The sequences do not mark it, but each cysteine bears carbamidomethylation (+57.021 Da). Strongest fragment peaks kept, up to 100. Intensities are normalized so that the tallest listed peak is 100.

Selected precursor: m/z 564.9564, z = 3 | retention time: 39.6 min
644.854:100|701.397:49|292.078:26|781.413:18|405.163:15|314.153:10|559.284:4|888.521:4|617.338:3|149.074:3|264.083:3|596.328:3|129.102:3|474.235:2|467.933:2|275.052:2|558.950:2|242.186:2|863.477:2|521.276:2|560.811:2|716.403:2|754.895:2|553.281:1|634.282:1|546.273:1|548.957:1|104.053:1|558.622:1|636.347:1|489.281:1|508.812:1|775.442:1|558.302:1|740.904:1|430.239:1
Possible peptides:
#1 MCLPAEKFVQNSIR (99%)
Mods: only the fixed ones
Formula: C73H121N21O21S2
Measured neutral mass: 1691.847 Da
Order not shown by the fragments: E6-K7, N11-R14
Assignments: 104.053: imm. M, 264.083: a2, 292.078: b2, 405.163: b3, 430.239: y11^3+, 467.933: y12^3+, 489.281: y4, 521.276: y13^3+, 558.950: precursor-18^3+, 559.284: precursor-17^3+, 560.811: y9^2+, 596.328: y10^2+, 617.338: y5, 636.347: y11-17^2+, 644.854: y11^2+, 701.397: y12^2+, 716.403: y6, 781.413: y13^2+, 863.477: y7

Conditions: Which fragmentation method? HCD. These are synthetic peptides, not a digest.